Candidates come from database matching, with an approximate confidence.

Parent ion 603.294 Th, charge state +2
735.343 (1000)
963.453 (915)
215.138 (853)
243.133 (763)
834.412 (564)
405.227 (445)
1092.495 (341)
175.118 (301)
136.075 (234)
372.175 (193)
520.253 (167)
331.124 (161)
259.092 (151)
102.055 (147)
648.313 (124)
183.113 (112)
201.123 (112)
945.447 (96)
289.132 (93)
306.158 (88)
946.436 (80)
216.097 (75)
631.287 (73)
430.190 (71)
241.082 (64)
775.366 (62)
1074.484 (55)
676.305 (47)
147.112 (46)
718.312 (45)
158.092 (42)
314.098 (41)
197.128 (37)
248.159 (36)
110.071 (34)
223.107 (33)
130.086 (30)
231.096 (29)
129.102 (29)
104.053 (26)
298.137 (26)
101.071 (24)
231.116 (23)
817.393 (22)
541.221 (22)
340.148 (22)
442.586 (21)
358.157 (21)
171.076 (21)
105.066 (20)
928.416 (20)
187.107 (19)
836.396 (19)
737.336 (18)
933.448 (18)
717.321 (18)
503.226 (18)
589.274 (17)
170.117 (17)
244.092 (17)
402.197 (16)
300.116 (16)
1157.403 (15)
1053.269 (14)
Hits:
1. IEEVSQDVMR, 99%
Chemical formula: C49H84N14O19S; Calculated mass: 1204.5758 Da; Matched intensity: 85%; Bonds covered: 9 of 9; Protein: Pyruvate:ferredoxin (Flavodoxin) oxidoreductase (HMPREF9195_00206, A0AA87NRN2); Location: 184-193; Precursor neutral mass: 1204.573 Da
Fragment ions: 735.343 [y6] | 963.453 [y8] | 215.138 [a2] | 243.133 [b2] | 834.412 [y7] | 405.227 [y3] | 1092.495 [y9] | 175.118 [y1] | 372.175 [b3] | 520.253 [y4] | 331.124 [internal SQD] | 259.092 [internal EE] | 102.055 [Imm-E] | 648.313 [y5] | 945.447 [y8-H2O] | 289.132 [y2-NH3] | 306.158 [y2] | 216.097 [internal SQ] | 631.287 [y5-NH3] | 430.190 [internal VSQD] | 241.082 [internal EE-H2O] | 1074.484 [y9-H2O] | 718.312 [y6-NH3] | 158.092 [y1-NH3] | 231.096 [internal EE-CO] | 104.053 [Imm-M] | 101.071 [Imm-Q] | 231.116 [internal VM] | 817.393 [y7-NH3] | 340.148 [internal EEV-H2O] | 358.157 [internal EEV] | 187.107 [internal VS] | 503.226 [y4-NH3] | 244.092 [internal QD]

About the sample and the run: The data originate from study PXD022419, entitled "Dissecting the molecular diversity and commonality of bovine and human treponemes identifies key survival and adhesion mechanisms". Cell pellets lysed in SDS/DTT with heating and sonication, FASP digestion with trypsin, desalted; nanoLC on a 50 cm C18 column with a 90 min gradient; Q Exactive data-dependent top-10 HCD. The sample: material: cell pellet. Digest: trypsin. The mass spectrometer was Q Exactive.